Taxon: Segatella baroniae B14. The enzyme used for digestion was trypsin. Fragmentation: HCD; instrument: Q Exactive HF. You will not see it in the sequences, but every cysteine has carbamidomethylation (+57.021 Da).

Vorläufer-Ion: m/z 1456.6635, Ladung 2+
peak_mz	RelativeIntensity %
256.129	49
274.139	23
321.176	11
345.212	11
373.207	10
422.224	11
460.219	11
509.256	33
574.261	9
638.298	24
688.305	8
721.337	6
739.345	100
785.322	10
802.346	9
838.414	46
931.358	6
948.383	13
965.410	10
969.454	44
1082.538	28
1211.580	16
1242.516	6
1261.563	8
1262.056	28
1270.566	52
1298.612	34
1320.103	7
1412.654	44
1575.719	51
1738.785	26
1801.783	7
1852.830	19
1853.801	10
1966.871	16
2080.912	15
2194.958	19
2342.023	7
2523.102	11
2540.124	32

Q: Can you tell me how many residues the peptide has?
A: 26 residues.

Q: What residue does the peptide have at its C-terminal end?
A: It is lysine (K).

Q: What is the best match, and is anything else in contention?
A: TTAVPTFNNNNYYNSELMVTESTSSK
Match confidence: 99%

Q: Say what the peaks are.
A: b3-H2O+ = 256.13, b3+ = 274.14, y3+ = 321.18, a4+ = 345.21, b4+ = 373.21, y4+ = 422.22, int PTFN = 460.22, y5+ = 509.26, int PTFNN = 574.26, y6+ = 638.30, int PTFNNN = 688.31, y7-H2O+ = 721.34, y7+ = 739.35, y8+ = 838.41, y9+ = 969.45, y10+ = 1082.54, y11+ = 1211.58, y22-H2O++ = 1261.56, y22-NH3++ = 1262.06, y22++ = 1270.57, y12+ = 1298.61, y23++ = 1320.10, y13+ = 1412.65, y14+ = 1575.72, y15+ = 1738.79, y16+ = 1852.83, y17+ = 1966.87, y18+ = 2080.91, y19+ = 2194.96, y20+ = 2342.02, y22-NH3+ = 2523.10, y22+ = 2540.12

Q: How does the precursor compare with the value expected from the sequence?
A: The error is -2.0 ppm relative to the theoretical m/z of 1456.6664.

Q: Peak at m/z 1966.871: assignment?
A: At m/z 1966.871: y17+, corresponding to the last 17 residues (NNYYNSELMVTESTSSK), charge 1+.

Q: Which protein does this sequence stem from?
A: Putative fibronectin, type III domain protein (PBR_0604, D8DZJ8), residues 453 to 478.